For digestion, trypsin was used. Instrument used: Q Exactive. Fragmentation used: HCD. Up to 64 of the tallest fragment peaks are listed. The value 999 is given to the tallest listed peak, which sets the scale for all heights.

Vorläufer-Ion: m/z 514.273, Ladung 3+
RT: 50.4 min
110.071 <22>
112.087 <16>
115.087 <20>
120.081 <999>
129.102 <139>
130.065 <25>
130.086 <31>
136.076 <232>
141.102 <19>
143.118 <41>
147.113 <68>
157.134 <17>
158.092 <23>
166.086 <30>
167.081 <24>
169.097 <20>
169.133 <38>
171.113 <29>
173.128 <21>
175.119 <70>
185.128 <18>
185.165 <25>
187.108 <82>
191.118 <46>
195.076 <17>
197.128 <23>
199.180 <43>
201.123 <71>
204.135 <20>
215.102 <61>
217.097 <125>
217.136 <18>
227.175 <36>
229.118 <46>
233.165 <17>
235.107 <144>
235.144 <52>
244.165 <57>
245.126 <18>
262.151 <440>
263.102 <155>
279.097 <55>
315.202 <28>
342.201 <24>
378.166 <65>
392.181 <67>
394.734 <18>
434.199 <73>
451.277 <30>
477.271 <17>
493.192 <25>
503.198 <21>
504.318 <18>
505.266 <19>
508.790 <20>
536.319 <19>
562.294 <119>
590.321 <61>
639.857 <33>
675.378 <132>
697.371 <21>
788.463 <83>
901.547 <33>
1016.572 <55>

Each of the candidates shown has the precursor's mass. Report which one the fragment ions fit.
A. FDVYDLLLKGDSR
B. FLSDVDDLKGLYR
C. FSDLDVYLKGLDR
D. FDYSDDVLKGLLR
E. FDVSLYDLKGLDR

Option A.

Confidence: almost certain, 99%
Assigned peaks: 175.12 -> y1, 262.15 -> y2, 434.20 -> y4, 562.29 -> y5, 675.38 -> y6, 788.46 -> y7, 394.73 -> y7(2+), 901.55 -> y8, 451.28 -> y8(2+), 1016.57 -> y9, 508.79 -> y9(2+), 590.32 -> y10(2+), 639.86 -> y11(2+), 697.37 -> y12(2+), 263.10 -> b2, 158.09 -> y1-NH3, 245.13 -> y2-NH3, 235.11 -> a2, 187.11 -> DV-CO internal, 199.18 -> LL-CO internal, 201.12 -> DL-CO internal, 215.10 -> DV internal, 227.18 -> LL internal, 229.12 -> DL internal, 279.10 -> YD internal, 342.20 -> DLL internal, 378.17 -> DVY internal, 392.18 -> YDL internal, 493.19 -> DVYD internal, 505.27 -> YDLL internal, 112.09 -> imm. R-NH3, 120.08 -> imm. F, 136.08 -> imm. Y